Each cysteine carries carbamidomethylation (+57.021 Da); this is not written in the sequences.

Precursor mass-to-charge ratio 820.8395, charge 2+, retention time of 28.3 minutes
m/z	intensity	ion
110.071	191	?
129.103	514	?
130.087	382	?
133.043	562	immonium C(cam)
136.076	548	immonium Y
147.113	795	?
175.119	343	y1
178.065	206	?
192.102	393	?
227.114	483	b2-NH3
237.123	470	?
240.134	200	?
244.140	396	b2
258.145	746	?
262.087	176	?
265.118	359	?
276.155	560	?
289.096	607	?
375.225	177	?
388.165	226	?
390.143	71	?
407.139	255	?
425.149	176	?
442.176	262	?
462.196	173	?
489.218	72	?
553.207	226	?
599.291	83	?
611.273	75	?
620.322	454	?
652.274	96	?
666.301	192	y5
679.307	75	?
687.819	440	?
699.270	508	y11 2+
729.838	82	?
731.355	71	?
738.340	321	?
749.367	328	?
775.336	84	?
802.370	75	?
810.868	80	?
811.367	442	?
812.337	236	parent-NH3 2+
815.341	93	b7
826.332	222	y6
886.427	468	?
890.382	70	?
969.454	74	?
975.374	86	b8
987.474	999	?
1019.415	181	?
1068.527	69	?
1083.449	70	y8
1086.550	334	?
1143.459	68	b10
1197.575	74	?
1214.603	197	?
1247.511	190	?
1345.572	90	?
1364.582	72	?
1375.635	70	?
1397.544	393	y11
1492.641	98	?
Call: SRPGCQECPACYR 0.99
Modified residues: only the fixed ones; Elemental formula: C64H101N23O22S3; Cleavages seen: 6 of 12; Measured neutral mass: 1639.664 Da
Probable second peptide in the scan: YTCQVTHEGSTVEK/2 at m/z 819.87, with 147.113 (y1) | 265.118 (b2) | 276.155 (y2) | 375.225 (y3) | 425.149 (b3) | 553.207 (b4) | 620.322 (y6) | 652.274 (b5) | 749.367 (y7) | 886.427 (y8) | 890.382 (b7) | 987.474 (y9) | 1214.603 (y11) | 1492.641 (b13)

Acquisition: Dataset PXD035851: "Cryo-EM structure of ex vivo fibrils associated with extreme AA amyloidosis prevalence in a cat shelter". Derived from Felis catus. AA amyloid fibrils were extracted post-mortem from the kidney of a domestic short hair cat that died of renal failure in a shelter with high AA amyloidosis prevalence. The fibril extract was analysed by cryo-EM for structure and by LC-MS/MS to identify the fibril protein (serum amyloid A). There is a single proteomics run and no comparison groups. Recorded for this sample: strain: domestic short hair; material: kidney; health: AA amyloidosis with renal failure; setting: animal shelter. enzyme=trypsin. Instrument used: Q Exactive. Fragmentation used: HCD.